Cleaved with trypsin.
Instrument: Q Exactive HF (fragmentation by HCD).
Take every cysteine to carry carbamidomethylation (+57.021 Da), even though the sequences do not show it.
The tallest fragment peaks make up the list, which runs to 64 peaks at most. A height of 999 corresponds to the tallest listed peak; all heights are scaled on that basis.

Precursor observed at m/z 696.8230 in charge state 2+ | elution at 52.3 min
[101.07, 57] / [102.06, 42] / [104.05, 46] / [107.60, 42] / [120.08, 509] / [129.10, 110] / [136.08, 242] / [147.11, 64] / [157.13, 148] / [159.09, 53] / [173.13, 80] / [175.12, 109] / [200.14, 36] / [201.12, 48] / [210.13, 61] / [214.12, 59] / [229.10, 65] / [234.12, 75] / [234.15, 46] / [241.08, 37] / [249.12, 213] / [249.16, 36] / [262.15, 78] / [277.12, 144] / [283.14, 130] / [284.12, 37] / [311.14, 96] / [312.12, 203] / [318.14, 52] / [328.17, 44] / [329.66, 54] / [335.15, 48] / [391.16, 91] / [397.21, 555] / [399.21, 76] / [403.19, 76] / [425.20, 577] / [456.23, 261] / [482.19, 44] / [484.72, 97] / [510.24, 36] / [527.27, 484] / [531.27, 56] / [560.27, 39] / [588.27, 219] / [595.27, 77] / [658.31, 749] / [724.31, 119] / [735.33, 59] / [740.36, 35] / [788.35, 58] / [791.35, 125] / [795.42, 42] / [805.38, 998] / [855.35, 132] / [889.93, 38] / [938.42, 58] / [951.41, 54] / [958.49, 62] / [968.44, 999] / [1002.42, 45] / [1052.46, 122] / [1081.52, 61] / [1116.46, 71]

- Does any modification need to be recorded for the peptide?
  Yes: cyclisation to pyroglutamate on the N-terminus.

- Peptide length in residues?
  A total of 12 residues.

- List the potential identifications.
  (-17.03)-QEAIYFMAGHSR
Reliability: confident

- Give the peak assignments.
  101.07 imm. Q; 102.06 imm. E; 104.05 imm. M; 120.08 imm. F; 136.08 imm. Y; 175.12 y1; 241.08 b2; 262.15 y2; 283.14 internal YF-CO; 284.12 a3; 311.14 internal YF; 312.12 b3; 329.66 y6^2; 397.21 a4; 399.21 y3; 403.19 y7^2; 425.20 b4; 456.23 y4; 484.72 y8^2; 510.24 y5-NH3; 527.27 y5; 560.27 a5; 588.27 b5; 658.31 y6; 735.33 b6; 788.35 y7-NH3; 805.38 y7; 951.41 y8-NH3; 968.44 y8; 1081.52 y9
Likely co-fragmented peptide: FENFMELM(+15.99)CR [z=2] - 277.12 b2; 335.15 y2; 391.16 b3; 482.19 y3; 595.27 y4; 724.31 y5; 855.35 y6; 1002.42 y7; 1116.46 y8